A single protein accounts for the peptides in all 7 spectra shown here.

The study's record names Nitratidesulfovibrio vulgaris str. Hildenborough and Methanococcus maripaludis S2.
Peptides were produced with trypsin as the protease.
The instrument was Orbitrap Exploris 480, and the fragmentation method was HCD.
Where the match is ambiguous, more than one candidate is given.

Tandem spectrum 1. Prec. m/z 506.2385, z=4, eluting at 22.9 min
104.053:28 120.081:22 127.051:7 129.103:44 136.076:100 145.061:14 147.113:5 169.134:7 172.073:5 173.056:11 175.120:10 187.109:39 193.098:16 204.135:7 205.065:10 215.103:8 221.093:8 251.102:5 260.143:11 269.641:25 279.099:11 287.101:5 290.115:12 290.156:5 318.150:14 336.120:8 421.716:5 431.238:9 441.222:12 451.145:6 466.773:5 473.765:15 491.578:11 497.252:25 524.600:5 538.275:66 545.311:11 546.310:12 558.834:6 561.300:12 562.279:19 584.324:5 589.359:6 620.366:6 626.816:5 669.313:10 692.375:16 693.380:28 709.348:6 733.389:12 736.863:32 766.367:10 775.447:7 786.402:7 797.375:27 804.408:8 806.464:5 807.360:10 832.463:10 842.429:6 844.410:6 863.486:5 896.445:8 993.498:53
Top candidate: DGYDVGYMKPVGAMPHER (confidence 0.99)
Ion assignments: immonium M = 104.05 | immonium Y = 136.08 | a(2) = 145.06 | b(2) = 173.06 | y(1) = 175.12 | internal DV-CO = 187.11 | internal GY-CO = 193.10 | internal DV = 215.10 | internal GY = 221.09 | internal YD-CO = 251.10 | internal MK = 260.14 | y(4)²⁺ = 269.64 | internal YD = 279.10 | b(3) = 336.12 | y(3) = 441.22 | b(4) = 451.15 | y(13)³⁺ = 491.58 | y(9)²⁺ = 497.25 | y(14)³⁺ = 524.60 | y(4) = 538.28 | y(10)²⁺ = 561.30 | y(11)²⁺ = 626.82 | y(5) = 669.31 | y(13)²⁺ = 736.86 | y(14)²⁺ = 786.40 | y(7) = 797.38 | y(8) = 896.45 | y(9) = 993.50

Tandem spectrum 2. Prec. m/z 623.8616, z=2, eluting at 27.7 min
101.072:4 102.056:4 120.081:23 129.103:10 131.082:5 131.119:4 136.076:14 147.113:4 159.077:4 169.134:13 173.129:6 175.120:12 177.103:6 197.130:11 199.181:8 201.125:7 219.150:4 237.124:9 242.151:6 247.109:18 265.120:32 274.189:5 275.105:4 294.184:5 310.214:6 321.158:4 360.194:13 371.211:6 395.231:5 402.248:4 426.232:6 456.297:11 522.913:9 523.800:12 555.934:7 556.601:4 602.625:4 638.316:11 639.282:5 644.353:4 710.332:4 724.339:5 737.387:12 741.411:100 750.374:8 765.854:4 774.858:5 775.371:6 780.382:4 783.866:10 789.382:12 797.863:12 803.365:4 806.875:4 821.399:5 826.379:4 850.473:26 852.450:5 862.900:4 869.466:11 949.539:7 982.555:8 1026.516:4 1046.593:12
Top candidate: VTPVLVTQDFK (confidence 0.99)
Ion assignments: immonium Q = 101.07 | immonium F = 120.08 | y(1)-H2O = 129.10 | y(1) = 147.11 | a(2) = 173.13 | b(2) = 201.13 | y(2) = 294.18 | internal PVL = 310.21 | y(6)-H2O²⁺ = 360.19 | y(9)²⁺ = 523.80 | y(5) = 638.32 | y(6) = 737.39 | y(7) = 850.47 | y(8) = 949.54 | y(9) = 1046.59
Probably mixed in: YTLQPGMPALR/2 at m/z 623.83, with y(1) = 175.12 | b(2) = 265.12 | y(4) = 456.30 | y(7) = 741.41 | y(8) = 869.47 | y(9) = 982.56

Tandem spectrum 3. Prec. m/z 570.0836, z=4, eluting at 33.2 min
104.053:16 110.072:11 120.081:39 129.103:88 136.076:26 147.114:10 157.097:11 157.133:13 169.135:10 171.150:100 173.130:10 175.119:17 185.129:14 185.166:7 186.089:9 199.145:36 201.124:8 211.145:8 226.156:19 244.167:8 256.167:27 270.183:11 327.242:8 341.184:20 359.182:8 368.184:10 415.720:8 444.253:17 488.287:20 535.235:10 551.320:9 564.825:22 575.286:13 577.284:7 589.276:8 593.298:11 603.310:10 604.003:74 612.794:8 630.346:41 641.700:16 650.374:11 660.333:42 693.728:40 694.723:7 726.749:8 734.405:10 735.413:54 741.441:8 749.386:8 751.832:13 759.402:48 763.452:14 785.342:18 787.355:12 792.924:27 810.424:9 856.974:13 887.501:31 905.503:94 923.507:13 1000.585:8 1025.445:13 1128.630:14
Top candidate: VVGVIPKDPLMGAIKVGDLAER (confidence 0.99)
Ion assignments: immonium M = 104.05 | internal VG-CO = 129.10 | internal VG = 157.10 | internal AI-CO = 157.13 | a(2) = 171.15 | y(1) = 175.12 | internal AI = 185.13 | b(2) = 199.15 | internal IP = 211.15 | internal PK = 226.16 | b(3) = 256.17 | internal GVI = 270.18 | internal PKD = 341.18 | y(8)²⁺ = 444.25 | y(4) = 488.29 | internal PKDPL = 551.32 | y(11)²⁺ = 564.83 | y(5) = 603.31 | y(17)³⁺ = 604.00 | y(12)²⁺ = 630.35 | y(18)³⁺ = 641.70 | y(6) = 660.33 | y(20)³⁺ = 693.73 | y(21)³⁺ = 726.75 | y(14)²⁺ = 735.41 | y(7) = 759.40 | y(15)²⁺ = 792.92 | y(16)²⁺ = 856.97 | y(8) = 887.50 | y(17)²⁺ = 905.50 | y(9) = 1000.59 | y(11) = 1128.63

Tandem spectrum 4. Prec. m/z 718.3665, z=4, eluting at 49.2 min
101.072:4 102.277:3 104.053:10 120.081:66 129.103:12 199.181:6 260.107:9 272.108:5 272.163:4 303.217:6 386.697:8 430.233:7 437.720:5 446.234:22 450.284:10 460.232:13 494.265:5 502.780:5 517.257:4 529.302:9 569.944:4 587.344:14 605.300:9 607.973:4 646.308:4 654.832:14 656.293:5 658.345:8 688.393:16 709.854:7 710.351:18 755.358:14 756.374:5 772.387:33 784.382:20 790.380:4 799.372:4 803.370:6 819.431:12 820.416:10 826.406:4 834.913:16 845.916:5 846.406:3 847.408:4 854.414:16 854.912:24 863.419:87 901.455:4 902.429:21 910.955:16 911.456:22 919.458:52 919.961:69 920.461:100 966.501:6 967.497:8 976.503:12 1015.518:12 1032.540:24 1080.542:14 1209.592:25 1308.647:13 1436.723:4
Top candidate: SDKVVENFLIGTMQVENFMTHFRK (confidence 0.99)
Ion assignments: immonium Q = 101.07 | immonium M = 104.05 | immonium F = 120.08 | y(1)-H2O = 129.10 | internal MQ = 260.11 | internal IGT = 272.16 | y(2) = 303.22 | b(7)²⁺ = 386.70 | b(4) = 430.23 | y(3) = 450.28 | b(8)²⁺ = 460.23 | b(5) = 529.30 | y(4) = 587.34 | y(9)²⁺ = 605.30 | y(10)²⁺ = 654.83 | b(6) = 658.35 | y(5) = 688.39 | y(11)-H2O²⁺ = 709.85 | y(11)-NH3²⁺ = 710.35 | b(7)-NH3 = 755.36 | b(7) = 772.39 | y(12)²⁺ = 784.38 | y(6) = 819.43 | y(13)²⁺ = 834.91 | y(14)-H2O²⁺ = 854.41 | y(14)-NH3²⁺ = 854.91 | y(14)²⁺ = 863.42 | b(8)-H2O = 901.46 | b(8)-NH3 = 902.43 | y(15)-H2O²⁺ = 910.96 | y(15)-NH3²⁺ = 911.46 | b(8) = 919.46 | y(15)²⁺ = 919.96 | y(15)²⁺ M+1 = 920.46 | y(7) = 966.50 | y(16)-H2O²⁺ = 967.50 | y(16)²⁺ = 976.50 | b(9)-NH3 = 1015.52 | b(9) = 1032.54 | y(8) = 1080.54 | y(9) = 1209.59 | y(10) = 1308.65 | y(11) = 1436.72

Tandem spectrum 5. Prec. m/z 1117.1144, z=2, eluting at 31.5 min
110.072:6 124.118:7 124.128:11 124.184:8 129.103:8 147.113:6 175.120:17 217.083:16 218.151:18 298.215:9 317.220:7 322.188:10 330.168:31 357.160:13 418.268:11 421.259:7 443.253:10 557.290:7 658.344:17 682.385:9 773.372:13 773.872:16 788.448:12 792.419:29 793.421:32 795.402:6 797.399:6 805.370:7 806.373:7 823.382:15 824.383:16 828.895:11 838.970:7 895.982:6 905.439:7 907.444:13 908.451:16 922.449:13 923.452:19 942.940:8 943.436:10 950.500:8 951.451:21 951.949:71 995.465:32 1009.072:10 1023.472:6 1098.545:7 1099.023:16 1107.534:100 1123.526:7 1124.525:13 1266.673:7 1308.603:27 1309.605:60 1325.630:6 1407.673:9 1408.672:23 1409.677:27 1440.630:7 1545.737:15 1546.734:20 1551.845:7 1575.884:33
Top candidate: SEILNTPIVVVRDDTYTVAK (confidence 0.99)
Ion assignments: y(1)-H2O = 129.10 | y(1) = 147.11 | b(2) = 217.08 | y(2) = 218.15 | internal VVV = 298.22 | y(3) = 317.22 | b(3) = 330.17 | y(4) = 418.27 | b(4) = 443.25 | b(5) = 557.29 | b(6) = 658.34 | y(6) = 682.39 | y(14)²⁺ = 788.45 | y(15)²⁺ = 838.97 | y(16)²⁺ = 895.98 | b(17)-NH3²⁺ = 950.50 | y(18)²⁺ = 1009.07 | y(11) = 1266.67 | b(14) = 1551.85 | y(14) = 1575.88
Probably mixed in: ELSPMQHVGQTDDGWQVFR/2 at m/z 1115.53, with y(1) = 175.12 | y(2) = 322.19 | y(3) = 421.26 | y(6) = 792.42 | b(7) = 823.38 | y(7) = 907.44 | b(8) = 922.45 | b(10) = 1107.53 | y(9) = 1123.53 | y(11) = 1308.60 | y(12) = 1407.67

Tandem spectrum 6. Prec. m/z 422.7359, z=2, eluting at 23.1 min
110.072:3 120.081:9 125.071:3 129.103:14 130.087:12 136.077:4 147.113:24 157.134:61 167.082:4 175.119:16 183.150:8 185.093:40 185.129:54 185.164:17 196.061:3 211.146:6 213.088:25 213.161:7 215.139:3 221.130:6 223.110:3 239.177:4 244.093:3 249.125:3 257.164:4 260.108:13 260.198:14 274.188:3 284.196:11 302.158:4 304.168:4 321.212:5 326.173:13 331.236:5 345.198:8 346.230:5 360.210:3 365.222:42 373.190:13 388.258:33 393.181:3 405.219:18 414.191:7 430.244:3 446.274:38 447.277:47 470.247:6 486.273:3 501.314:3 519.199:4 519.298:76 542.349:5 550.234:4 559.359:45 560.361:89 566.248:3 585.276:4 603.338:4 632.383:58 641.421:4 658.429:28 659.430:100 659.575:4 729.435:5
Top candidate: DPLMGAIK (confidence 0.99)
Ion assignments: y(1)-H2O = 129.10 | y(1)-NH3 = 130.09 | y(1) = 147.11 | a(2) = 185.09 | b(2) = 213.09 | internal MGA = 260.11 | y(2) = 260.20 | b(3) = 326.17 | y(3) = 331.24 | y(7)²⁺ = 365.22 | internal LMGA = 373.19 | y(4) = 388.26 | internal PLMGA = 470.25 | y(5) = 519.30 | b(6) = 585.28 | y(6) = 632.38 | y(7) = 729.44
Probably mixed in: ALVLTAVR/2 at m/z 421.78, with y(1) = 175.12 | b(2) = 185.13 | y(2) = 274.19 | b(3) = 284.20 | y(4) = 446.27 | y(5) = 559.36 | y(6) = 658.43

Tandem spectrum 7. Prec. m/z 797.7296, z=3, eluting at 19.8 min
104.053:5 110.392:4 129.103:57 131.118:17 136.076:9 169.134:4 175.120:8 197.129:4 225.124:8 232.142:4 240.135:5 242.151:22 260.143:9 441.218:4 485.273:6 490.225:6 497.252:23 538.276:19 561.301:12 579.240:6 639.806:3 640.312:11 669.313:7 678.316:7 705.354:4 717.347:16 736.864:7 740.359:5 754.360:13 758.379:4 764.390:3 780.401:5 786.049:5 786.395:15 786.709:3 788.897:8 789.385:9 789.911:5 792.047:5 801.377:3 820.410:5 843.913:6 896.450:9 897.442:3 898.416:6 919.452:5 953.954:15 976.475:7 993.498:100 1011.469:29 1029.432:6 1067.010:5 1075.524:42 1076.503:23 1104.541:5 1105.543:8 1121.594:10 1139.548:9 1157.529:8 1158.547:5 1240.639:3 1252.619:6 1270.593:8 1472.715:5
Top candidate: LQKDGYDVGYMKPVGAMPHER (confidence 0.99)
Ion assignments: immonium M = 104.05 | immonium Y = 136.08 | internal PV-CO = 169.13 | y(1) = 175.12 | internal PV = 197.13 | b(2)-NH3 = 225.12 | b(2) = 242.15 | internal MK = 260.14 | y(3) = 441.22 | b(4) = 485.27 | y(9)²⁺ = 497.25 | y(4) = 538.28 | y(10)²⁺ = 561.30 | y(5) = 669.31 | b(6) = 705.35 | y(19)³⁺ = 717.35 | y(13)²⁺ = 736.86 | y(6) = 740.36 | y(14)²⁺ = 786.40 | b(14)-H2O²⁺ = 788.90 | b(14)-NH3²⁺ = 789.39 | precursor-NH3³⁺ = 792.05 | y(15)²⁺ = 843.91 | y(8) = 896.45 | b(8) = 919.45 | y(17)²⁺ = 953.95 | b(9) = 976.48 | y(9) = 993.50 | y(18)²⁺ = 1011.47 | y(19)-NH3²⁺ = 1067.01 | y(19)²⁺ = 1075.52 | y(10) = 1121.59 | b(10) = 1139.55 | y(11) = 1252.62 | b(11) = 1270.59 | y(13) = 1472.72

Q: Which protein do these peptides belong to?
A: Cobyrinic acid a,c-diamide synthase family protein (DVU_1438, Q72C46, Nitratidesulfovibrio vulgaris).

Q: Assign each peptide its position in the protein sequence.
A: LQKDGYDVGYMKPVGAMPHER (27-47), DGYDVGYMKPVGAMPHER (30-47), VTPVLVTQDFK (72-82), VVGVIPKDPLMGAIKVGDLAER (197-218), DPLMGAIK (204-211), SDKVVENFLIGTMQVENFMTHFRK (230-253), SEILNTPIVVVRDDTYTVAK (296-315).

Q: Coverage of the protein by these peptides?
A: 98 of its 354 residues (28%).